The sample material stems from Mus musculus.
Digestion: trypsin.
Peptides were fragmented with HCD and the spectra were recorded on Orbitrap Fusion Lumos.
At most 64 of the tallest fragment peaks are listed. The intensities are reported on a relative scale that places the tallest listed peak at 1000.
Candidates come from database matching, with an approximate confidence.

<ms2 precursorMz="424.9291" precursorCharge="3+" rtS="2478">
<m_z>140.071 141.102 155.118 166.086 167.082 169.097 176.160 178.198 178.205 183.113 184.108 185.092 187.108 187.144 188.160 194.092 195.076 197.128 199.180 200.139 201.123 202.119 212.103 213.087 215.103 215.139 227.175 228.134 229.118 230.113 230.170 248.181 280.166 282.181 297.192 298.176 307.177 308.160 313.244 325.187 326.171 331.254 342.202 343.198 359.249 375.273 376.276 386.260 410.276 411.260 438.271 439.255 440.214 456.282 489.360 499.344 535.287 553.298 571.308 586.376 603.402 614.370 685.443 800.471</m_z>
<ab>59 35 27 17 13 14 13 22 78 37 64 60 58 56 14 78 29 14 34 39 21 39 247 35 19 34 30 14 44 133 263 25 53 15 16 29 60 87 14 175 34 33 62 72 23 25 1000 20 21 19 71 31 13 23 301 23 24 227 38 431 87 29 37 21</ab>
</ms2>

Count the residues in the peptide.
Residue count: 9.

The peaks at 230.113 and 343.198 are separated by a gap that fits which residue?
The distance between the peaks is 113.085, which fits the residue mass of leucine or isoleucine (L/I), 113.084.

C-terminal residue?
Lysine (K)

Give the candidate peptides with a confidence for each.
QTILDVNLK[+229.1629] (0.99)

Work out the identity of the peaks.
internal DV-28 187.108
internal TI-28 187.144
internal TI-18 197.128
internal IL-28 199.180
internal NL-28 200.139
internal LD-28 201.123
a2 202.119
b2-18 212.103
b2-17 213.087
internal DV 215.103
internal TI 215.139
internal IL 227.175
internal NL 228.134
internal LD 229.118
b2 230.113
whole tag 230.170
b3-18 325.187
b3-17 326.171
internal ILD 342.202
b3 343.198
y1-17 359.249
y1 376.276
b4-18 438.271
b4-17 439.255
b4 456.282
y2 489.360
b5-18 553.298
b5 571.308
y3-17 586.376
y3 603.402
y4-17 685.443
y5-17 800.471

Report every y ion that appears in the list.
y1, y2 and y3.

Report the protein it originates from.
3 beta-hydroxysteroid dehydrogenase/Delta 5-->4-isomerase type 1 (Hsd3b1, P24815), residues 95 to 103 (other genes whose proteins hold it: 6).